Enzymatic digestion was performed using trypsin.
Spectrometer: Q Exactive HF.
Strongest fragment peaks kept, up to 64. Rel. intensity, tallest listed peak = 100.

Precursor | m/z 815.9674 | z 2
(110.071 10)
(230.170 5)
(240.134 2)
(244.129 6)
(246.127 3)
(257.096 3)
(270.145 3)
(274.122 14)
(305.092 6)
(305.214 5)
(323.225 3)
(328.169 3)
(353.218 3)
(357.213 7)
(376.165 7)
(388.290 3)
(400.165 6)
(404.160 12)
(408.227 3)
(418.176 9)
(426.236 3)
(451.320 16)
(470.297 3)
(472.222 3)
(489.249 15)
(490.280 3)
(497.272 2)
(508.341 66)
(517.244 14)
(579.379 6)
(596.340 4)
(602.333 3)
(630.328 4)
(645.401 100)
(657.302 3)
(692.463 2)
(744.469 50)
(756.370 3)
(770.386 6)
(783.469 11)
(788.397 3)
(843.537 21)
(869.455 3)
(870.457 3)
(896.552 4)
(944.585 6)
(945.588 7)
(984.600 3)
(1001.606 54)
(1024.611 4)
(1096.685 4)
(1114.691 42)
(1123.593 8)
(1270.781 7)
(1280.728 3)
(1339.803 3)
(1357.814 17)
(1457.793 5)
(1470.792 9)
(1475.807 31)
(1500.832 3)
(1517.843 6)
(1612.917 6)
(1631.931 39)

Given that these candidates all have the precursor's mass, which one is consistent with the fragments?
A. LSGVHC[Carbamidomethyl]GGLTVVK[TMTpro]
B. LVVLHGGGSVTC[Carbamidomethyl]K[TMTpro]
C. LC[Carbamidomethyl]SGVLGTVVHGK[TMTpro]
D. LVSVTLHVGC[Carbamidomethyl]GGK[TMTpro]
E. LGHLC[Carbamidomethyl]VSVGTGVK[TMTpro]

Choice C (LC[Carbamidomethyl]SGVLGTVVHGK[TMTpro]). Matched b and y ions stand at 3 for A, 2 for B, 17 for C, 4 for D and 2 for E.

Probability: 99%
Marked peaks: 110.07 imm(H), 244.13 internal-SGV, 246.13 a2, 274.12 b2, 305.09 internal-C[Carbamidomethyl]SG, 305.21 intact tag, 357.21 internal-SGVL, 400.17 b4-H2O, 404.16 internal-C[Carbamidomethyl]SGV, 418.18 b4, 451.32 y1, 489.25 a5, 508.34 y2, 517.24 b5, 602.33 a6, 630.33 b6, 645.40 y3, 744.47 y4, 770.39 b8-H2O, 788.40 b8, 843.54 y5, 869.46 b9-H2O, 944.59 y6, 1001.61 y7, 1096.69 y8-H2O, 1114.69 y8, 1123.59 b11, 1270.78 y10, 1339.80 y11-H2O, 1357.81 y11, 1517.84 y12